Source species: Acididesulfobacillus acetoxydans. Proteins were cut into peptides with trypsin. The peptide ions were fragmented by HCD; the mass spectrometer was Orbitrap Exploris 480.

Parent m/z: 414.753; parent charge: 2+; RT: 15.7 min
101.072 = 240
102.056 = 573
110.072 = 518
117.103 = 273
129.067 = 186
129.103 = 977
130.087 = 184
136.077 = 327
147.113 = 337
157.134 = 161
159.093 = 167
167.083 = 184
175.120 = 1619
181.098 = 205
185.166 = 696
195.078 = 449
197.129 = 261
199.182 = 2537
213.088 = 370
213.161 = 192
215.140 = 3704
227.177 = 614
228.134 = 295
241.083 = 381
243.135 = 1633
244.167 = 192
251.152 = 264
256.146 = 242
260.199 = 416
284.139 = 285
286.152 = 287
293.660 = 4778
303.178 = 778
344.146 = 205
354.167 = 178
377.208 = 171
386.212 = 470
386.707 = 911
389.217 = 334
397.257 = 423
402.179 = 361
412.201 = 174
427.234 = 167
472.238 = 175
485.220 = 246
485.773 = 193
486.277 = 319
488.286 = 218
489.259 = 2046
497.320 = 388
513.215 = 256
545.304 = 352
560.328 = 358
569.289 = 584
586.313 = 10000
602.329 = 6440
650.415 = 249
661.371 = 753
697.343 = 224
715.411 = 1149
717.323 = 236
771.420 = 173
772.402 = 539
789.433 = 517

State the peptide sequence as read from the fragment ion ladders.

Since the precursor at m/z 414.753 has charge 2+, its neutral mass is 827.491 Da.

Start at 19.018 (water plus a proton) and follow the y series from the C-terminus:
y1 175.120: +156.102 = R
y3 389.217: +214.097 = tentatively D + V, order unknown
y4 488.286: +99.069 = V
y5 545.304: +57.018 = G
y6 602.329: +57.025 = G
y7 715.411: +113.082 = L/I
Subtract the last y ion from the whole peptide (MH+): 113.09 = L/I

So far the sequence reads LLGGV[214.097]R, with masses in place of the unread parts. L is written for L/I.

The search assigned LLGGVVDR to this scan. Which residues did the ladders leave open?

Gap 214.097 -> VD (214.095)
Peptide mass: 827.487 Da (calculated).

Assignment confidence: high
Peak annotations:
175.12  y1
199.18  a2
227.18  b2
228.13  LGG internal
389.22  y3
488.29  y4
545.30  y5
602.33  y6
715.41  y7